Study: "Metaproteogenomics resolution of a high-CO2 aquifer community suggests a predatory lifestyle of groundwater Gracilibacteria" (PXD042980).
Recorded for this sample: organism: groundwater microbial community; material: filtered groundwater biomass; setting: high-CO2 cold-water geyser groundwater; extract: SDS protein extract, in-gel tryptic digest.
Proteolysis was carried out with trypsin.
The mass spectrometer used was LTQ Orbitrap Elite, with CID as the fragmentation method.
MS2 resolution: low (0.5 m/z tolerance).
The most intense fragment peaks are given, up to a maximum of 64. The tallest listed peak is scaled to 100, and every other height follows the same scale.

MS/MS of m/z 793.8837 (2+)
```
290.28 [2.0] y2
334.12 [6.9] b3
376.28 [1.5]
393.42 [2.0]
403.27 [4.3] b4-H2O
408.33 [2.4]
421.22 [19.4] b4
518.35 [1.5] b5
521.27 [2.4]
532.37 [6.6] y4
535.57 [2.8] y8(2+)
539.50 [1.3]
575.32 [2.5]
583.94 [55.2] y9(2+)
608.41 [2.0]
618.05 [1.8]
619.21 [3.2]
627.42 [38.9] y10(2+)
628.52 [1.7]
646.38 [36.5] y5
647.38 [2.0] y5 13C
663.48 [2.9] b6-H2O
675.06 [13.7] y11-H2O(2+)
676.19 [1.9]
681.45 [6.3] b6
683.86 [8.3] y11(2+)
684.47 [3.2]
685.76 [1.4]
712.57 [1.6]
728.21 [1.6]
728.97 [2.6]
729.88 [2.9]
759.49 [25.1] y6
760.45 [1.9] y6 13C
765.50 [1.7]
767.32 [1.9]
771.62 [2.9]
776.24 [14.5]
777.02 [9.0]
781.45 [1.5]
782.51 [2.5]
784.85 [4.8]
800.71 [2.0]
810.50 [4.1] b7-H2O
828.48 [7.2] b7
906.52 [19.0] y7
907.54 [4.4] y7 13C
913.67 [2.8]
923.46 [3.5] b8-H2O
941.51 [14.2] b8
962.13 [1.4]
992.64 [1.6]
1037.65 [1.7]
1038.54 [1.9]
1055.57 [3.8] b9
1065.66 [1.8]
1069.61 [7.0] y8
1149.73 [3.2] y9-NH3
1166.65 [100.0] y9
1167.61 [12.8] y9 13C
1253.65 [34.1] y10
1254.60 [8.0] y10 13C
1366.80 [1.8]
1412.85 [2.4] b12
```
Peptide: GYLSPYFINNQDR
ID confidence: 0.99
Modifications: none
Formula: C72H103N19O22
Mass error: +0.2 ppm
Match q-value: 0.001
Observed mass: 1585.753 Da
Residues the ladder does not order: G1-Y2, N10-Q11